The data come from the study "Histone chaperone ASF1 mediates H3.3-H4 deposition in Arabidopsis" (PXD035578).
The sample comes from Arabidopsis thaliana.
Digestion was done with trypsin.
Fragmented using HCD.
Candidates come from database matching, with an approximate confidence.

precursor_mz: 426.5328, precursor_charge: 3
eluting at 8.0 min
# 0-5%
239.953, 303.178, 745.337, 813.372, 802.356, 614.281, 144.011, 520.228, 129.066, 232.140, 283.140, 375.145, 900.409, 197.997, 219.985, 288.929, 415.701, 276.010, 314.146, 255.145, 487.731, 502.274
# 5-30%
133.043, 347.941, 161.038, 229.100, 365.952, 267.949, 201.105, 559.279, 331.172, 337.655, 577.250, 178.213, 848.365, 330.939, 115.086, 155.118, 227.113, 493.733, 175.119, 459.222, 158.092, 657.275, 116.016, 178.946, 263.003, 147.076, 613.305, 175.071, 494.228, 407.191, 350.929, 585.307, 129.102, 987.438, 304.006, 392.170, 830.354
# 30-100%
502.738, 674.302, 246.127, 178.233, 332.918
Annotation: 175.12 is y1 +R, 232.14 is y2 +G, 392.17 is y3 +C(cam), 520.23 is y4 +Q, 577.25 is y5 +G, 674.30 is y6 +P, 337.66 is y6++, 415.70 is y7++ +R, 459.22 is y8++ +S, 502.74 is y9++ +S, 559.28 is y10++ +I, 158.09 is y1-NH3, 375.15 is y3-NH3, 657.28 is y6-NH3, 813.37 is y7-NH3, 407.19 is y7-NH3++, 900.41 is y8-NH3, 987.44 is y9-NH3, 493.73 is y9-H2O++, 494.23 is y9-NH3++, 133.04 is a1, 246.13 is a2, 147.08 is SS-CO internal, 175.07 is SS internal, 283.14 is PGQ internal, 331.17 is SSR internal
Best candidate: C(cam)ISSRPGQC(cam)GR - 0.99
Chemical formula: C48H84N20O17S2
Precursor mass error: +0.1 ppm
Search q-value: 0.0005
Observed mass: 1276.577 Da
Order not fixed by the main ion series: none